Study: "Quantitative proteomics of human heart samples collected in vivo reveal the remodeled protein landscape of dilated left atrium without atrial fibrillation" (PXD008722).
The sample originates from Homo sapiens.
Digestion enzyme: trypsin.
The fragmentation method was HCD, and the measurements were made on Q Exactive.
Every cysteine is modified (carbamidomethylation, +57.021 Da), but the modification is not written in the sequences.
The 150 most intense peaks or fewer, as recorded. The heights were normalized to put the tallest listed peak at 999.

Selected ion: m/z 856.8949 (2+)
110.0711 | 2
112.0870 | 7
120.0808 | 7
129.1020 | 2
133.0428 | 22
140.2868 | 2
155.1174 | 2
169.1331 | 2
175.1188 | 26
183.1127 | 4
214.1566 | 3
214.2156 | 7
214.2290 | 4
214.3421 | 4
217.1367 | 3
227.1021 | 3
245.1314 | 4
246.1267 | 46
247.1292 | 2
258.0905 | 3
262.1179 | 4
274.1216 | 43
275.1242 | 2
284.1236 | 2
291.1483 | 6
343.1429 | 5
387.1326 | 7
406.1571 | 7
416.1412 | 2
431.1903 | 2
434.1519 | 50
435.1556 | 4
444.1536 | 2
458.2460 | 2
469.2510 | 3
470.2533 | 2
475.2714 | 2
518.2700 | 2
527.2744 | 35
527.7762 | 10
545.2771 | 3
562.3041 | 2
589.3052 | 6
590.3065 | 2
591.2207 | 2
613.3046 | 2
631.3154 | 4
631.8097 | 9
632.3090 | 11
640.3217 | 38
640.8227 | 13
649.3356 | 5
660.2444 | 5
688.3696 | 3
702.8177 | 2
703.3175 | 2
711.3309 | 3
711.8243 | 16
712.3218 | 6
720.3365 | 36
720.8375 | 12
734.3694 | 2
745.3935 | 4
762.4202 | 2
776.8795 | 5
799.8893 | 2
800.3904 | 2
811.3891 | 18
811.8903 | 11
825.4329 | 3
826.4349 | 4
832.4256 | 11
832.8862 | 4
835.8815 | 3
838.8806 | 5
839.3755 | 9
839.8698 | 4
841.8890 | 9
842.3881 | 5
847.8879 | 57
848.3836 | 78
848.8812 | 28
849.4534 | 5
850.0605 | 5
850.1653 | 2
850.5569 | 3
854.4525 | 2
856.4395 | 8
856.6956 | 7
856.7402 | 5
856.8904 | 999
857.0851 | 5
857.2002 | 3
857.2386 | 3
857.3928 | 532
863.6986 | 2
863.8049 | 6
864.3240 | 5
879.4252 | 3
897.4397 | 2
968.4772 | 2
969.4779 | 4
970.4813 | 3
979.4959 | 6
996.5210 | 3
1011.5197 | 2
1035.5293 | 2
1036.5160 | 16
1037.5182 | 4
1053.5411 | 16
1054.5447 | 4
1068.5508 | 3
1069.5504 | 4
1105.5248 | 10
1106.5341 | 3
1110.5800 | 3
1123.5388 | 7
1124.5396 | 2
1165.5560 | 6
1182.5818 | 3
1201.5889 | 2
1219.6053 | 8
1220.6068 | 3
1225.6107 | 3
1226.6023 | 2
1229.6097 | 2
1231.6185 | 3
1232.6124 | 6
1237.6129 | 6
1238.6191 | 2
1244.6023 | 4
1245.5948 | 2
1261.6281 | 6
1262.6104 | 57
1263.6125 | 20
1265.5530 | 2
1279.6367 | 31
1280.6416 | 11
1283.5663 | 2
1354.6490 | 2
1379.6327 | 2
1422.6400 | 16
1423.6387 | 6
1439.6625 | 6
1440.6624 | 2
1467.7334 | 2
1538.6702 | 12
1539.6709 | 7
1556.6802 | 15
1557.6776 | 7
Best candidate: CLCPEGFSLSSSGRR - 0.99
Elemental formula: C69H113N23O24S2
Monoisotopic mass: 1711.7770 Da
Mass error: -1.0 ppm
Backbone bonds with an ion: 12 of 14
Protein: Fibrillin-1 (FBN1, P35555)
Neutral mass: 1711.775 Da
Explained peaks:
imm R-17: 112.0870
imm F: 120.0808
a1: 133.0428
y1: 175.1188
int PE: 227.1021
a2: 246.1267
a2 13C: 247.1292
int CP: 258.0905
b2: 274.1216
b2 13C: 275.1242
int PEG: 284.1236
int CPE: 387.1326
a3: 406.1571
b3-18: 416.1412
int PEGF: 431.1903
b3: 434.1519
b3 13C: 435.1556
int CPEG: 444.1536
y4-17: 458.2460
y4: 475.2714
y10-18^2: 518.2700
y10^2: 527.2744
y10^2 13C: 527.7762
y5-17: 545.2771
y5: 562.3041
y12-17^2: 631.8097
y6-17: 632.3090
y12^2: 640.3217
y12^2 13C: 640.8227
y6: 649.3356
b5: 660.2444
y13-18^2: 711.3309
y13-17^2: 711.8243
y13-17^2 13C: 712.3218
y13^2: 720.3365
y13^2 13C: 720.8375
y7-17: 745.3935
y7: 762.4202
y14^2: 776.8795
y8-17: 832.4256
precursor-18^2: 847.8879
precursor-17^2: 848.3836
precursor-17^2 13C: 848.8812
y8: 849.4534
precursor^2: 856.8904
y9-17: 979.4959
y9: 996.5210
y10-18: 1035.5293
y10-17: 1036.5160
y10-17 13C: 1037.5182
y10: 1053.5411
y10 13C: 1054.5447
y11-17: 1165.5560
y11: 1182.5818
y12-18: 1261.6281
y12-17: 1262.6104
y12-17 13C: 1263.6125
y12: 1279.6367
y12 13C: 1280.6416
y13-17: 1422.6400
y13-17 13C: 1423.6387
y13: 1439.6625
y13 13C: 1440.6624
b14: 1538.6702
b14 13C: 1539.6709